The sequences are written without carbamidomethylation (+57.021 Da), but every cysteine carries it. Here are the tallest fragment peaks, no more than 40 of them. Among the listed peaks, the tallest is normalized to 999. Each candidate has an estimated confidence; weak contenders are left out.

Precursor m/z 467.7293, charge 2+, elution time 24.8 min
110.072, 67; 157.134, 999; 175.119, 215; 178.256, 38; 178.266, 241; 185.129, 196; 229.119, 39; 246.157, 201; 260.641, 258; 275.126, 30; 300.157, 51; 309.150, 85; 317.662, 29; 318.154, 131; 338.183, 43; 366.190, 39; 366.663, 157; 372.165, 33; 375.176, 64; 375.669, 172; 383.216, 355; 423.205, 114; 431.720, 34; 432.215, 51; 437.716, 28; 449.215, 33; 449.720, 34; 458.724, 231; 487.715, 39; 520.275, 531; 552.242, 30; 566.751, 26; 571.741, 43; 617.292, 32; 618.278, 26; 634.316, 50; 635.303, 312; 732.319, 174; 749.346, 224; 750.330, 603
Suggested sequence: AIDN[+0.9840]HHAR - 99%
Chemical formula: C38H59N15O13; Calculated mass: 933.4417 Da; Mass error: +2.5 ppm; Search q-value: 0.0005; From protein: Myo-inositol catabolism protein (iolE, Q2KAJ0); Protein positions: 196-203; Organism: Rhizobium etli
What each peak is:
- 110.072: H immonium
- 157.134: a2
- 175.119: y1
- 185.129: b2
- 229.119: int(ID)
- 246.157: y2
- 260.641: y4++
- 275.126: int(HH)
- 300.157: b3
- 318.154: y5++
- 366.190: y3-NH3
- 366.663: y6-H2O++
- 375.669: y6++
- 383.216: y3
- 423.205: y7-H2O++
- 432.215: y7++
- 458.724: precursor-H2O++
- 520.275: y4
- 552.242: b5
- 618.278: y5-NH3
- 635.303: y5
- 732.319: y6-H2O
- 750.330: y6

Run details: Biological source: Rhizobium etli CFN 42. Experimental condition: strain: CFN42; material: free-living cells; setting: free-living culture; time: 6 h growth; medium: minimal medium with ammonium chloride and succinate. Proteolysis: trypsin. These are HCD spectra acquired on LTQ.